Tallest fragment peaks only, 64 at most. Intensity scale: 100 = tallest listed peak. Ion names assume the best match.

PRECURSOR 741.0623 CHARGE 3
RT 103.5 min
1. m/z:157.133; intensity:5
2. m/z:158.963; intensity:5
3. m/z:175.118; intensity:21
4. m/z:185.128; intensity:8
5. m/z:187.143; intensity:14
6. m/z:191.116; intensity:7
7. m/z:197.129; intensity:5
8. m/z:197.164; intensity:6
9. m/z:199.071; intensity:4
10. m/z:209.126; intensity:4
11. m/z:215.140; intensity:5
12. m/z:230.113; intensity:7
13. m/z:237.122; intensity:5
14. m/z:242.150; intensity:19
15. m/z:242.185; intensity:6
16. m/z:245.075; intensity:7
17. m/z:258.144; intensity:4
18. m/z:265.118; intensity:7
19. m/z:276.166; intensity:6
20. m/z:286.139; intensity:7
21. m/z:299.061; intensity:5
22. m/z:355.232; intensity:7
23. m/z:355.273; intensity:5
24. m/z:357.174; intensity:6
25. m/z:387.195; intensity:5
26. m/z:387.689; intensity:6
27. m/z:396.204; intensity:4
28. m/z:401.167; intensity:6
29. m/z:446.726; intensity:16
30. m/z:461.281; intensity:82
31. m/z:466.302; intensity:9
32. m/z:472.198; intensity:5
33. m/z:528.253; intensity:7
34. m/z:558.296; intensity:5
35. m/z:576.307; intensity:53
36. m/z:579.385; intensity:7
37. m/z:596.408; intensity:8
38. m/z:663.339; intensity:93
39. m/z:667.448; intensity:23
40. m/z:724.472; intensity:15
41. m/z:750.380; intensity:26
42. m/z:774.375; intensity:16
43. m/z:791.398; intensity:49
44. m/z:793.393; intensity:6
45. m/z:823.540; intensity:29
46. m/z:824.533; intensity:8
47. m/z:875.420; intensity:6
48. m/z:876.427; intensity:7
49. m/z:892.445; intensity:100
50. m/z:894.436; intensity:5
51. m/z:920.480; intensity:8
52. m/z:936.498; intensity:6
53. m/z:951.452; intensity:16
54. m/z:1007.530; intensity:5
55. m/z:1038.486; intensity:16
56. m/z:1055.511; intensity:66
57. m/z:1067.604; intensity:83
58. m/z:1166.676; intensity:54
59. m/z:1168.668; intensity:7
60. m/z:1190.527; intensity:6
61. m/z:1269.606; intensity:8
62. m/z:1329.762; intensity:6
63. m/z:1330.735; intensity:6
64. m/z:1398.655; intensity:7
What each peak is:
- 157.133: internal LA-CO
- 175.118: y(1)
- 185.128: internal LA
- 230.113: internal TQ
- 237.122: internal YT-CO
- 242.150: internal LQ
- 242.185: b(2)
- 245.075: internal ED
- 265.118: internal YT
- 276.166: y(2)
- 286.139: internal GVE
- 355.232: internal LLQ
- 355.273: b(3)
- 357.174: internal AGVE
- 387.195: y(7)-H2O²⁺
- 387.689: y(7)-NH3²⁺
- 396.204: y(7)²⁺
- 401.167: internal GVED
- 446.726: y(8)²⁺
- 461.281: y(4)
- 466.302: b(4)-NH3
- 528.253: y(9)²⁺
- 558.296: y(5)-H2O
- 576.307: y(5)
- 579.385: b(5)-NH3
- 596.408: b(5)
- 663.339: y(6)
- 667.448: b(6)
- 724.472: b(7)
- 774.375: y(7)-NH3
- 791.398: y(7)
- 823.540: b(8)
- 875.420: y(8)-NH3
- 892.445: y(8)
- 1038.486: y(9)-NH3
- 1055.511: y(9)
- 1067.604: b(10)
- 1166.676: b(11)
- 1269.606: y(11)
- 1398.655: y(12)
Peptide matches:
1) KLLQLAGVEDVYTQSN[Deamidated]GKTR | 98%
Elemental formula: C96H161N27O33 | Monoisotopic mass: 2220.1750 Da | Share of listed intensity explained: 84% | Backbone bonds with an ion: 16 of 19 | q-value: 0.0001 | Observed mass: 2220.165 Da | Stretches of unproven order: K1-L2, Q4-L5, G17-K18

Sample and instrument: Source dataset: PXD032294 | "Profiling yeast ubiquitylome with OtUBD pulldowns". Source organism: Saccharomyces cerevisiae. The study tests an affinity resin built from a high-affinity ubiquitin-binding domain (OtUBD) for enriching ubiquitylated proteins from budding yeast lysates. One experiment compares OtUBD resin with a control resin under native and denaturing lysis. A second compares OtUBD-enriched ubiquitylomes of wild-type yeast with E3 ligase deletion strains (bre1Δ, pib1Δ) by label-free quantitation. Experimental condition: material: whole cell lysate, affinity pulldown eluate; medium: YPD; time: mid-exponential phase. The protease used was trypsin. Tandem mass spectra were obtained on Q Exactive.